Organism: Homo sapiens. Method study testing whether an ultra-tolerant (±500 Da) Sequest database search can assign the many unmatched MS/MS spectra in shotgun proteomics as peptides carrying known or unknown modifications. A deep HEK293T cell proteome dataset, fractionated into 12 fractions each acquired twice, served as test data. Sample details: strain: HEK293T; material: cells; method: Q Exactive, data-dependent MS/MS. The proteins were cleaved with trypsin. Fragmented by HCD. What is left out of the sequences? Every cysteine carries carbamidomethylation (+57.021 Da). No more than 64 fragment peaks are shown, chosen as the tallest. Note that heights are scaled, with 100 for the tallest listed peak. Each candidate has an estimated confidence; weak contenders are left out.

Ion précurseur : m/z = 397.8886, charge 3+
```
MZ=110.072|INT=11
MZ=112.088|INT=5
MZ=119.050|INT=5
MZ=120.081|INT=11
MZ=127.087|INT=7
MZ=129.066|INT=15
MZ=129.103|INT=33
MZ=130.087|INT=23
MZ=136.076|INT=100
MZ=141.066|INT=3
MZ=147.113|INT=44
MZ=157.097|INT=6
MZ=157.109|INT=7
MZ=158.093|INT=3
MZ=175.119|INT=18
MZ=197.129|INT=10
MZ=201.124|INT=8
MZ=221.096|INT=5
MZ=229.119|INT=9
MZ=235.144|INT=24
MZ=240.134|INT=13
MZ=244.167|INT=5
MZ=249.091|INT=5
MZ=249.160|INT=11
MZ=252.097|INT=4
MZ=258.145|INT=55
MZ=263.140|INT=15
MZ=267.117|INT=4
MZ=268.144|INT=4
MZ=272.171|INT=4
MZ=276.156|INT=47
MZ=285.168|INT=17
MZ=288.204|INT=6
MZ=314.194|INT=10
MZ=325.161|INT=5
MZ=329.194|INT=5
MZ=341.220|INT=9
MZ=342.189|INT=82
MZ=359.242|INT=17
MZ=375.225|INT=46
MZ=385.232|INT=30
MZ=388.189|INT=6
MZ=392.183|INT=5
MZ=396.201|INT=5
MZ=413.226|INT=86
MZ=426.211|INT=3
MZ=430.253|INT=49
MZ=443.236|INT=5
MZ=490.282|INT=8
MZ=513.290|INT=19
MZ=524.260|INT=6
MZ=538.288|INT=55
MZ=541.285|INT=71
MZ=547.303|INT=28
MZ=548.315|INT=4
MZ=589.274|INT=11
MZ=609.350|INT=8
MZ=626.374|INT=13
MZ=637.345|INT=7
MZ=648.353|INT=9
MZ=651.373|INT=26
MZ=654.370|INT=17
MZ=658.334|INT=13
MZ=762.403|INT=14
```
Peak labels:
- y1, 147.113
- y2, 276.156
- y3, 375.225
- y4, 538.288
- y5, 651.373
- b2, 285.168
- b3, 342.189
- b4, 413.226
- b5, 541.285
- b6, 654.370
- y1-H2O, 129.103
- y1-NH3, 130.087
- y2-H2O, 258.145
- y6-NH3, 762.403
- b2-NH3, 268.144
- b3-NH3, 325.161
- b4-NH3, 396.201
- b5-NH3, 524.260
- b6-NH3, 637.345
- a3, 314.194
- a4, 385.232
- a5, 513.290
- a6, 626.374
- int(GA), 129.066
- int(VE-CO), 201.124
- int(VE), 229.119
- int(YV-CO), 235.144
- int(YV), 263.140
- int(YVE), 392.183
- R-NH3 immonium, 112.088
- Y immonium, 136.076
Peptide call: RQGAQLYVEK
P(correct): 0.99
Other contenders: none
Modifications: none; Theoretical neutral mass: 1190.6408 Da; Mass error: +2.7 ppm; Explained intensity: 74%; Bond coverage: 8 of 9; Protein match: Ubiquitin carboxyl-terminal hydrolase 24 (USP24, Q9UPU5); Position in protein: 808-817; Observed mass: 1190.644 Da